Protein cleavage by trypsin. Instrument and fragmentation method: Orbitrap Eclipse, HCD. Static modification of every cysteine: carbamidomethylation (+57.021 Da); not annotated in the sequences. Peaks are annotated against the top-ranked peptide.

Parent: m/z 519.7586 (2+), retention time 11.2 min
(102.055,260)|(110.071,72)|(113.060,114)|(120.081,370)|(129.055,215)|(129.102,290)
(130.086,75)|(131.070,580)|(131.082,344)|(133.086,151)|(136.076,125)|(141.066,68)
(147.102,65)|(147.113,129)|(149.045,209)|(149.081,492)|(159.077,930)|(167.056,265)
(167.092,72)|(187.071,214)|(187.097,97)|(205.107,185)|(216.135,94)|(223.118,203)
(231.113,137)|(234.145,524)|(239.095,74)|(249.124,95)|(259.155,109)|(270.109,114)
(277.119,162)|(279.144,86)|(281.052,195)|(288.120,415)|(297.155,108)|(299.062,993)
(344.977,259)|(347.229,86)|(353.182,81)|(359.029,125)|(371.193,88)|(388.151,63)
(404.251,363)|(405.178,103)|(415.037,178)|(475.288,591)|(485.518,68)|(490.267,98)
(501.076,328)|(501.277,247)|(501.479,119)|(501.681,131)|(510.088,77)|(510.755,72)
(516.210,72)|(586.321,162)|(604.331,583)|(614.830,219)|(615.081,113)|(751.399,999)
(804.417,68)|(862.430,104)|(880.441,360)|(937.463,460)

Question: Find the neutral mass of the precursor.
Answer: The expression (m/z − 1.00728) × 2 evaluates to 1037.503 Da.

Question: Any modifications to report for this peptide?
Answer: Negative.

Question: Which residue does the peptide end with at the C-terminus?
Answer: Lysine, i.e. K.

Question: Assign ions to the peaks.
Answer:
147.11 → y1
234.15 → y2
347.23 → y3
404.25 → y4
475.29 → y5
604.33 → y6
751.40 → y7
880.44 → y8
937.46 → y9
159.08 → b2
288.12 → b3
129.10 → y1-H2O
130.09 → y1-NH3
216.14 → y2-H2O
586.32 → y6-H2O
862.43 → y8-H2O
141.07 → b2-H2O
270.11 → b3-H2O
131.08 → a2
510.76 → precursor-H2O^2+
187.07 → int. GE
249.12 → int. EF-CO
277.12 → int. EF
371.19 → int. EAGI
405.18 → int. FEAG
102.06 → imm(E)
120.08 → imm(F)

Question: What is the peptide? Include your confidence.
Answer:
1. TGEFEAGISK	near certain

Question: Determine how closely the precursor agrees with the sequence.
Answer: The calculated m/z comes out at 519.7587, for an error of -0.3 ppm.